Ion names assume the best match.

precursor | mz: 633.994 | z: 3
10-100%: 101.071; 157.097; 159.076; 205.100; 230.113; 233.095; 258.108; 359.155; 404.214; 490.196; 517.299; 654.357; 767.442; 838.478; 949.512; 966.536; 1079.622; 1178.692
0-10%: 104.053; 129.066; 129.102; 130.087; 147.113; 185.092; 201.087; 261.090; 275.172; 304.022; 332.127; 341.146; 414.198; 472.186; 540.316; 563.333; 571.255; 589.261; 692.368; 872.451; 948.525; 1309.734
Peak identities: {"205.100": "a2", "1079.622": "y10", "838.478": "y8", "966.536": "y9", "233.095": "b2", "654.357": "y6", "767.442": "y7", "1178.692": "y11", "949.512": "y9-17", "258.108": "int. GAE", "159.076": "int. TG", "230.113": "int. TGA", "517.299": "y5", "359.155": "int. TGAE", "101.071": "immonium Q", "404.214": "y4", "1309.734": "y12", "275.172": "y3", "147.113": "y1", "201.087": "int. AE", "261.090": "int. EM", "540.316": "y10^2+", "948.525": "y9-18", "104.053": "immonium M", "129.102": "y1-18", "332.127": "int. AEM", "129.066": "int. GA", "130.087": "y1-17"}
Candidate: TMTGAEMVIQALHLEGAK (0.99)
Elemental formula: C81H138N22O26S2; Theoretical neutral mass: 1898.9594 Da; Share of listed intensity explained: 72%; Cleavages seen: 12 of 17; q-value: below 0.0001; Protein's organism: Helicobacter cinaedi; Observed mass: 1898.960 Da; Order not fixed by the main ion series: T1-M2, T3-E6, G16-A17

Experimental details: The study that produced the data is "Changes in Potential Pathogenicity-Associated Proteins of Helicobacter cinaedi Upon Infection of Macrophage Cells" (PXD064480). Material from Helicobacter cinaedi CCUG 18818 = ATCC BAA-847 was analysed. Protease: trypsin. Note that the instrument was Q Exactive HF.